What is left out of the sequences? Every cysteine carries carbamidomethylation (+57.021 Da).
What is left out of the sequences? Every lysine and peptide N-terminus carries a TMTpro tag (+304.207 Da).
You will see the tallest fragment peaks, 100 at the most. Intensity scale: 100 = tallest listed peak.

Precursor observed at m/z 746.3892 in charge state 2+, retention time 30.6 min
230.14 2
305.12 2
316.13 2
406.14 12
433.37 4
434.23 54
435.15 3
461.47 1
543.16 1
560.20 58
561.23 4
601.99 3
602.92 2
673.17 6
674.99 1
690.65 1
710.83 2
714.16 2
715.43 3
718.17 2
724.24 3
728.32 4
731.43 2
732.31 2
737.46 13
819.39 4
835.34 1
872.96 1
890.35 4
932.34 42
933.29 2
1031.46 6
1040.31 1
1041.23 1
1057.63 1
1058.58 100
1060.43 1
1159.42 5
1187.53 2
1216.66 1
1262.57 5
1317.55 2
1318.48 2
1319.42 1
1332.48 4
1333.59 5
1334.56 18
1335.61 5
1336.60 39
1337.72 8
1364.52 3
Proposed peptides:
1) EPAASGDVQGTR (0.99)
Mods: only the fixed ones | Elemental formula: C55[13C]7H103N17[15N]2O23 | Calculated mass: 1490.7650 Da | Intensity explained: 70% | Bond coverage: 7 of 11 | From protein: Xin actin-binding repeat-containing protein 1 (XIRP1, Q702N8) | Neutral mass: 1490.764 Da | Order not shown by the fragments: P2-A3, S5-D7, G10-T11
Fragment assignments:
406.14: a1+
434.23: b1+
435.15: b1+ iso1
560.20: y5+
561.23: y5+ iso1
673.17: b4+
715.43: y7-NH3+
737.46: precursor-H2O++
819.39: y8+
890.35: y9+
932.34: b7+
933.29: b7+ iso1
1031.46: b8+
1058.58: y11+
1159.42: b9+
1317.55: b11+

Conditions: The biological material was derived from Homo sapiens. Proteins were cut into peptides with trypsin. Spectra were recorded on Orbitrap Fusion Lumos using CID fragmentation. Fragments were measured at unit resolution, so match them within 0.5 m/z.